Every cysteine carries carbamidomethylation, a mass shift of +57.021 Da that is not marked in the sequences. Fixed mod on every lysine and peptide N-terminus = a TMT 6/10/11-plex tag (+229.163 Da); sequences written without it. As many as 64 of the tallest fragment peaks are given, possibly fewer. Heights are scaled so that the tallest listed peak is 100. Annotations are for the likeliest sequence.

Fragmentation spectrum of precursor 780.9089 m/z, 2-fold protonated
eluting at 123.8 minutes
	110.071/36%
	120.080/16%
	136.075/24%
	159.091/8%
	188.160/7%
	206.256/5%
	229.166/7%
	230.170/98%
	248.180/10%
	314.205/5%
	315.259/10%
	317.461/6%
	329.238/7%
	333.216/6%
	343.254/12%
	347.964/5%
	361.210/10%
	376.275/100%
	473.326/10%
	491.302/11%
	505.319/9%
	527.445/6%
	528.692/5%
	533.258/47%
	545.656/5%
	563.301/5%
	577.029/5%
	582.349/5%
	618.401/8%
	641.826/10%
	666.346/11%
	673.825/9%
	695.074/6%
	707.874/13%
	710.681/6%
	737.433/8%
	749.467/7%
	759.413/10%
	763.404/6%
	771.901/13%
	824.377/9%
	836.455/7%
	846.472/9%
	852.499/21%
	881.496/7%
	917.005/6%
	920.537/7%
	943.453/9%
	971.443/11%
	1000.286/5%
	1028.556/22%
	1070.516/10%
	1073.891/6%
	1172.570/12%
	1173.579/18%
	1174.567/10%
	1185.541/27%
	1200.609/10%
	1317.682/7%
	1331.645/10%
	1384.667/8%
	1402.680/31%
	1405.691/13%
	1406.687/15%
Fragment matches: 376.275 is y1, 230.170 is whole tag, 533.258 is b3, 1185.541 is b9, 1028.556 is y7, 120.080 is immonium F, 771.901 is precursor-H2O++, 491.302 is y2, 971.443 is b7, 361.210 is b1, 1070.516 is b8, 1200.609 is y9, 824.377 is b6, 943.453 is a7, 737.433 is y4, 881.496 is y6, 333.216 is a1
Best candidate: MGDFGSFVDK, probability 99%
Mods: only the fixed ones; Molecular formula: C65[13C]8H111N13[15N]2O20S; Error: -1.7 ppm; Matched intensity: 47%; Backbone bonds with an ion: 7 of 9; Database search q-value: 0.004; Organism: Felis catus; Measured neutral mass: 1559.803 Da; Specificity: one end was not made by the enzyme; Order taken from the database: G2-D3, G5-S6

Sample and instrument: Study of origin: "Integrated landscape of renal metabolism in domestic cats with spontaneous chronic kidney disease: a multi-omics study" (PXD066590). This one is from Felis catus. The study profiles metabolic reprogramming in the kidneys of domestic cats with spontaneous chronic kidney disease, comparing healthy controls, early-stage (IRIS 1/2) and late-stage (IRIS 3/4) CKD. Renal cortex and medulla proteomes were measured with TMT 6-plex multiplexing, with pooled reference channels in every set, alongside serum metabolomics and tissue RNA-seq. The sample: material: kidney medulla. Digested with trypsin. The mass spectrometer used for acquisition was Orbitrap Fusion Lumos.